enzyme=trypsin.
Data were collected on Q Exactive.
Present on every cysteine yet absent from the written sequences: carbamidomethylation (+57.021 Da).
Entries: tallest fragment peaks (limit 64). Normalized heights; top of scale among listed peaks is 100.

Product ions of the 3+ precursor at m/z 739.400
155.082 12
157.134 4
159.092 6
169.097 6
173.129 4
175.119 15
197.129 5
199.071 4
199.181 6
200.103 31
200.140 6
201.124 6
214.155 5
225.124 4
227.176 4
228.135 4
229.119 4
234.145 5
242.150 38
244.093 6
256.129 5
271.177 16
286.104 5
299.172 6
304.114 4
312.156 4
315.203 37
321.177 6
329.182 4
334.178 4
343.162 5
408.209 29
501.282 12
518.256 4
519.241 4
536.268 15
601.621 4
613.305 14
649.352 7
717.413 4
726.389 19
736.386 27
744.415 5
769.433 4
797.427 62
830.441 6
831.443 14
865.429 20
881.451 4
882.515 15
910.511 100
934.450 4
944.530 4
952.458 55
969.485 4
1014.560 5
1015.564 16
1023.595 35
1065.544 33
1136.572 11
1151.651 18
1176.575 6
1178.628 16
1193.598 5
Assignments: 234.15 -> y2 +SK | 321.18 -> y3 +S | 408.21 -> y4 +S | 536.27 -> y5 +Q | 649.35 -> y6 +I | 736.39 -> y7 +S | 865.43 -> y8 +E | 952.46 -> y9 +S | 1065.54 -> y10 +L | 1193.60 -> y11 +Q | 228.14 -> b2 +NL | 613.31 -> b5 +RND | 726.39 -> b6 +I | 797.43 -> b7 +A | 910.51 -> b8 +L | 1023.60 -> b9 +L | 1151.65 -> b10 +Q | 518.26 -> y5-H2O | 519.24 -> y5-NH3 | 934.45 -> y9-H2O | 1176.58 -> y11-NH3 | 200.14 -> a2 | 769.43 -> a7 | 882.52 -> a8 | 173.13 -> int. LS-CO | 199.18 -> int. LL-CO | 201.12 -> int. LS | 214.16 -> int. LQ-CO | 227.18 -> int. LL | 229.12 -> int. DI | 242.15 -> int. LQ | 286.10 -> int. SES-H2O | 304.11 -> int. SES | 329.18 -> int. QLS | 343.16 -> int. NDI
Match: NLRNDIALLQLSESIQSSSK - 99%
Molecular formula: C93H162N28O34; Calculated mass: 2215.1808 Da; Intensity explained: 68%; Precursor neutral mass: 2215.178 Da; Order not fixed by the main ion series: N1-L2, R3-D5, S19-K20
Another precursor seems to contribute: AGAVYAISLEWPAK [z=2] - 200.10 -> b3 | 299.17 -> b4 | 315.20 -> y3 | 501.28 -> y4 | 830.44 -> y7 | 1014.56 -> y9